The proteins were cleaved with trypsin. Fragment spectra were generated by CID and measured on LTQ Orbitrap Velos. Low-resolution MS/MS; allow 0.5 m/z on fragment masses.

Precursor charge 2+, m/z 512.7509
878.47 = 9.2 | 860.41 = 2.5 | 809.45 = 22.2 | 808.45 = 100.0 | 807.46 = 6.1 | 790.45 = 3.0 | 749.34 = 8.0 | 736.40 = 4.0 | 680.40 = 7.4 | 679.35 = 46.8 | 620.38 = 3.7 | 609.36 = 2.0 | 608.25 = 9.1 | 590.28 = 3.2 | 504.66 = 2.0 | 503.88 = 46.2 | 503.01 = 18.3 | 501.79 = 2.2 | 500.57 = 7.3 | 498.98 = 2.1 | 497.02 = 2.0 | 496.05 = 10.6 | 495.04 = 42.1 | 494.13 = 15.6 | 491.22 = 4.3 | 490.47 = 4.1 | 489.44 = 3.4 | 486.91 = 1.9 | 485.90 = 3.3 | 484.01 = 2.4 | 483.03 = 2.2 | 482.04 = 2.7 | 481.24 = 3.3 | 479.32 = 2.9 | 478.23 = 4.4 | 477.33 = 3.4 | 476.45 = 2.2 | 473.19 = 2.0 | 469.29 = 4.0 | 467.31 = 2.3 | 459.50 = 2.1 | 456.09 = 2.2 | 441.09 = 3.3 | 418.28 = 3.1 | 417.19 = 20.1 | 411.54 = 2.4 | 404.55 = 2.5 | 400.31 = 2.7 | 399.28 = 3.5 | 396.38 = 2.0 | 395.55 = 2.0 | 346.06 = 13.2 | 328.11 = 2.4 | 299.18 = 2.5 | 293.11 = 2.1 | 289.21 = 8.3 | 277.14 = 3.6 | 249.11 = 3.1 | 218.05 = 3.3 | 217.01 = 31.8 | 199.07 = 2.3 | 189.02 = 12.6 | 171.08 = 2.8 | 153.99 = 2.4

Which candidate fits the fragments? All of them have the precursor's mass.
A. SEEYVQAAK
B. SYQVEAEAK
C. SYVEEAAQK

A. The counts of b and y ions that match are 12 for A, 6 for B and 7 for C.

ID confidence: 0.99
Peak labels:
y(7)+: 808.45
y(6)+: 679.35
precursor-H2O++: 503.88
b(2)+: 217.01
y(7)+ isotope: 809.45
y(4)+: 417.19
b(3)+: 346.06
a(2)+: 189.02
b(8)+: 878.47
b(5)+: 608.25
y(3)+: 289.21
y(6)+ isotope: 680.40
b(7)+: 807.46
b(4)-H2O+: 491.22
b(6)+: 736.40
b(5)-H2O+: 590.28
y(4)+ isotope: 418.28
b(8)-H2O+: 860.41
b(3)-H2O+: 328.11
b(2)-H2O+: 199.07
b(5)+ isotope: 609.36